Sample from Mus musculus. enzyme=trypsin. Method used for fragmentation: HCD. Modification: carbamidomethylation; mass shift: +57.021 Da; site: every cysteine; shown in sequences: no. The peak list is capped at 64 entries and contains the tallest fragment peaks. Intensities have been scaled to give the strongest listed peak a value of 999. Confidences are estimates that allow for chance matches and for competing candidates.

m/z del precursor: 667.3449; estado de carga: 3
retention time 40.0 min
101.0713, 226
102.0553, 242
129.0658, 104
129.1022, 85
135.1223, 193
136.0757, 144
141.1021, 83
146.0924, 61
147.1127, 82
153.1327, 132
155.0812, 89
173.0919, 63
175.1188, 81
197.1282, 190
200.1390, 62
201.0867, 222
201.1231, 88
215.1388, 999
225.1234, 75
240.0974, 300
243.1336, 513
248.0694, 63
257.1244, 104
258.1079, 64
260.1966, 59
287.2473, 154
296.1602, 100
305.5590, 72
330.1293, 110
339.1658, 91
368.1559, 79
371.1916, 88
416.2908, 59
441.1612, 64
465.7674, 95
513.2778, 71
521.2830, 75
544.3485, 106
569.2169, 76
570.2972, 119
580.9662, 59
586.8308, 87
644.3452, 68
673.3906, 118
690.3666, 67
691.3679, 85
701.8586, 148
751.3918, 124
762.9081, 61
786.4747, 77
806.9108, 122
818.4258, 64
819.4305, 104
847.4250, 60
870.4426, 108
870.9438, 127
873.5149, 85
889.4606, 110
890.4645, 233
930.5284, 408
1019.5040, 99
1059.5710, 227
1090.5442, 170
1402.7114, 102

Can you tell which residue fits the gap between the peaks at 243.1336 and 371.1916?
Difference 128.0580, in line with glutamine (Q) (residue mass 128.0586).

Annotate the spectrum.
153.1327 y1 +K(+6), 287.2473 y2 +K(+6), 416.2908 y3 +E, 544.3485 y4 +Q, 673.3906 y5 +E, 786.4747 y6 +L, 873.5149 y7 +S, 930.5284 y8 +G, 465.7674 y8²⁺, 1059.5710 y9 +E, 586.8308 y10²⁺ +L, 644.3452 y11²⁺ +D, 1402.7114 y12 +D, 701.8586 y12²⁺, 751.3918 y13²⁺ +V, 243.1336 b2 +LE, 371.1916 b3 +Q, 135.1223 y1-H2O, 521.2830 y9-H2O²⁺, 806.9108 y14-NH3²⁺, 870.4426 y15-H2O²⁺, 870.9438 y15-NH3²⁺, 225.1234 b2-H2O, 215.1388 a2, 201.1231 internal-SL, 240.0974 internal-EQ-H2O, 257.1244 internal-QQ, 258.1079 internal-EQ, 330.1293 internal-VDD, 101.0713 Q immonium, 102.0553 E immonium

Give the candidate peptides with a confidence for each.
LEQQVDDLEGSLEQEK(+6)K(+6), 99%

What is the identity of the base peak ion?
That's a2 at m/z 215.1388, in other words the first 2 residues (LE), charge 1+, minus CO.